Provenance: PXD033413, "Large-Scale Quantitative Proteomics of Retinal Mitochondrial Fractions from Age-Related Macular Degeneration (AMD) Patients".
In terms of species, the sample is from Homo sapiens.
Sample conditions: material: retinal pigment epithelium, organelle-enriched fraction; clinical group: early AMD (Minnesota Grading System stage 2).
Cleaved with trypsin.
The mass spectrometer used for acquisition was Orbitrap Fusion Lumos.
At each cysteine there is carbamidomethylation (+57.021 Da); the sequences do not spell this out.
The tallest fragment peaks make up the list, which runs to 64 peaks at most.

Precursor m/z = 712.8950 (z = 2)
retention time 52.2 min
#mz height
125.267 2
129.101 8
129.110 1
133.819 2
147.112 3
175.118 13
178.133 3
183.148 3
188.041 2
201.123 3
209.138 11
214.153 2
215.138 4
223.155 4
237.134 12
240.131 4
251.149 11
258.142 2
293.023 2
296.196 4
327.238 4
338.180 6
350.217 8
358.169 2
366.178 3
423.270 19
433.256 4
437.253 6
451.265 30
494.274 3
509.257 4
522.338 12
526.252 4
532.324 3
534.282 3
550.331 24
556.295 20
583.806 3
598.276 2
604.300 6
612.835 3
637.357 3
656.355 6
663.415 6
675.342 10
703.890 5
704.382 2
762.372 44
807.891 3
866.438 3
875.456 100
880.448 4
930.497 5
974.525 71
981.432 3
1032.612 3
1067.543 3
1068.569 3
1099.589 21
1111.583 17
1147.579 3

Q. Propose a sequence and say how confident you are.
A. LSLHVLSATQAER, 0.99

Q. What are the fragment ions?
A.
* 175.118 = y1
* 604.300 = y5
* 675.342 = y6
* 338.180 = y6^2
* 762.372 = y7
* 875.456 = y8
* 974.525 = y9
* 1111.583 = y10
* 556.295 = y10^2
* 612.835 = y11^2
* 656.355 = y12^2
* 201.123 = b2
* 451.265 = b4
* 550.331 = b5
* 663.415 = b6
* 358.169 = y3-NH3
* 296.196 = b3-H2O
* 433.256 = b4-H2O
* 532.324 = b5-H2O
* 423.270 = a4
* 522.338 = a5
* 703.890 = p-H2O^2
* 704.382 = p-NH3^2
* 209.138 = int. HV-CO
* 223.155 = int. LH-CO
* 237.134 = int. HV
* 251.149 = int. LH
* 350.217 = int. LHV
* 437.253 = int. SLHV
Likely interfering peptide: GSIVHSDALHFIK/2 at m/z 712.39, with y1 147.112, b3 258.142, b5 494.274, b9 880.448, y8 930.497